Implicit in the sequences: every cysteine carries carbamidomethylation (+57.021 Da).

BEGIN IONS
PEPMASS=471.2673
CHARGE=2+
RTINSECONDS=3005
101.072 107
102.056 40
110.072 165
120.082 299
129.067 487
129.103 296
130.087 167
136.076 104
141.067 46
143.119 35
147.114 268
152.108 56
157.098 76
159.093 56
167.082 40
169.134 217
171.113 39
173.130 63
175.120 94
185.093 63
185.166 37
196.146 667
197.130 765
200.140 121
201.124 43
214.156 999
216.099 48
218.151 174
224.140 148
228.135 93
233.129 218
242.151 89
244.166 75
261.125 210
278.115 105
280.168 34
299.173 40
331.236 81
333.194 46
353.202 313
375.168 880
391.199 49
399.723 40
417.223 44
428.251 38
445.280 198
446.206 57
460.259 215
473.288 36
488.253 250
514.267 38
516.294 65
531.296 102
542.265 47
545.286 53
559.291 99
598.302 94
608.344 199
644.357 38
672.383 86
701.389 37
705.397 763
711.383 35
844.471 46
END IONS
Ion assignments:
  110.072 imm(H)
  120.082 imm(F)
  129.103 y1-H2O
  130.087 y1-NH3
  147.114 y1
  157.098 a2
  167.082 b2-H2O
  185.093 b2
  280.168 b3-H2O
  545.286 y5
  644.357 y6
  844.471 y8
Possible sequences: {"PSLVGFGHK": "probable, 90%"}
Modifications: none
Chemical formula: C44H68N12O11
Monoisotopic mass: 940.5131 Da
Error: +7.4 ppm
Share of listed intensity explained: 15%
Bonds covered: 5 of 8
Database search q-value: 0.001
Protein: Heat shock protein homolog SSE1 (MSI3, Q96VB9)
Species: Candida albicans
Peptide ends: one end was not made by the enzyme

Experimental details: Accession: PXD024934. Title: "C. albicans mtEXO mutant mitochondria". Taxon: Candida albicans. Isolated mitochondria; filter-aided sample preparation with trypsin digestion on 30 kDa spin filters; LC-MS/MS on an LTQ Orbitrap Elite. Experimental condition: material: isolated mitochondria; extract: FASP trypsin digest. Protein digestion was performed with trypsin. Instrument: LTQ Orbitrap Elite, HCD.